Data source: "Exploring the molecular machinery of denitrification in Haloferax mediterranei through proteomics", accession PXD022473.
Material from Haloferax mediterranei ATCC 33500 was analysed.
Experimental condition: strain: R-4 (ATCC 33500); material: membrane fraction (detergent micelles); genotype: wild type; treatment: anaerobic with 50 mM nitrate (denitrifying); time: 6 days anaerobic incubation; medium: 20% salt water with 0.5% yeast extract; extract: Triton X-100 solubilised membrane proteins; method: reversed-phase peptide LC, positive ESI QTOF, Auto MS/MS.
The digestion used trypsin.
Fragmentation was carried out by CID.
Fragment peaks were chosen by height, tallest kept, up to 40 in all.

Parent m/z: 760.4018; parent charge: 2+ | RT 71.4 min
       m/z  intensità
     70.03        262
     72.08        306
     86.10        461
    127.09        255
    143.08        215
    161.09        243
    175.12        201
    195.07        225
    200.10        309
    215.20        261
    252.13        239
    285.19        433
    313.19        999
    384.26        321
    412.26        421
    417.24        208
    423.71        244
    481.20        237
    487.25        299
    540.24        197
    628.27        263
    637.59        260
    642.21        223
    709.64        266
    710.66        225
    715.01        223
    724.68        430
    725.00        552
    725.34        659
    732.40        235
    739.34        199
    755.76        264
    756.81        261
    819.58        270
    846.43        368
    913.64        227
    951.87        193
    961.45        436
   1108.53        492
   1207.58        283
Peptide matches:
#1 AAGLVFDDTGGVLER 0.90
Molecular formula: C66H106N18O23 | Matched intensity: 37% | Backbone bonds with an ion: 8 of 14 | Neutral mass: 1518.789 Da | Specificity: one end was not made by the enzyme | Order taken from the database: D8-V12, L13-E14
Marked peaks:
72.08	imm. V
86.10	imm. L/I
143.08	b2
175.12	y1
200.10	b3
313.19	b4
412.26	b5
417.24	y3
846.43	y8
961.45	y9
1108.53	y10
1207.58	y11